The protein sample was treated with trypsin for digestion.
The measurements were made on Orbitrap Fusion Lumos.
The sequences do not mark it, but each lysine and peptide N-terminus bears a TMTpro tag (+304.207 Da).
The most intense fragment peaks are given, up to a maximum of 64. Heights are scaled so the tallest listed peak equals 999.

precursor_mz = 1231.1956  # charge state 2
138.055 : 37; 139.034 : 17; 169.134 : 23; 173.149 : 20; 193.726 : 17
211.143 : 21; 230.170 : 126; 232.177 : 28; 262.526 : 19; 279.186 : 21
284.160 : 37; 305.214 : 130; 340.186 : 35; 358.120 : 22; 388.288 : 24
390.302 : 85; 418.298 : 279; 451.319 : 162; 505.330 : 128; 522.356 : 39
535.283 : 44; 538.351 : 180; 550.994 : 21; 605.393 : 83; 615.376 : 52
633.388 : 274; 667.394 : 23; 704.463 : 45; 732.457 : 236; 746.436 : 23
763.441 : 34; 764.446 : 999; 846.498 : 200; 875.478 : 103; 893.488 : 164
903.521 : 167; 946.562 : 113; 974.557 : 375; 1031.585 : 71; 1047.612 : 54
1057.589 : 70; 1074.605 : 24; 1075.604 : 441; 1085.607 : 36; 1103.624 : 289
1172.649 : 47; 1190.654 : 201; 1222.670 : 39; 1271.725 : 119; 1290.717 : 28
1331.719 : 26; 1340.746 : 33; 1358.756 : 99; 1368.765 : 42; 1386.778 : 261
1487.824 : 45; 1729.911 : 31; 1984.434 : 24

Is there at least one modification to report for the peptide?
No modifications to list.

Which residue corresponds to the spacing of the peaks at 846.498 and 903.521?
The match is glycine (G): gap 57.023, residue mass 57.021.

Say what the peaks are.
451.319	y1
538.351	y2
667.394	y3
764.446	y4
893.488	y5
1103.624	y7
1190.654	y8
1386.778	y10
1487.824	y11
1729.911	y14
418.298	b1
505.330	b2
633.388	b3
732.457	b4
846.498	b5
903.521	b6
974.557	b7
1075.604	b8
1172.649	b9
1271.725	b10
1358.756	b11
746.436	y4-H2O
875.478	y5-H2O
1085.607	y7-H2O
1368.765	y10-H2O
615.376	b3-H2O
1057.589	b8-H2O
1340.746	b11-H2O
390.302	a1
605.393	a3
704.463	a4
946.562	a7
1047.612	a8
1222.670	p-NH3(2+)
211.143	int PI
284.160	int PVS
340.186	int PIE
305.214	tag ion

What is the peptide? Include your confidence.
LSQVNGATPVSPIEPESK
ID confidence: 99%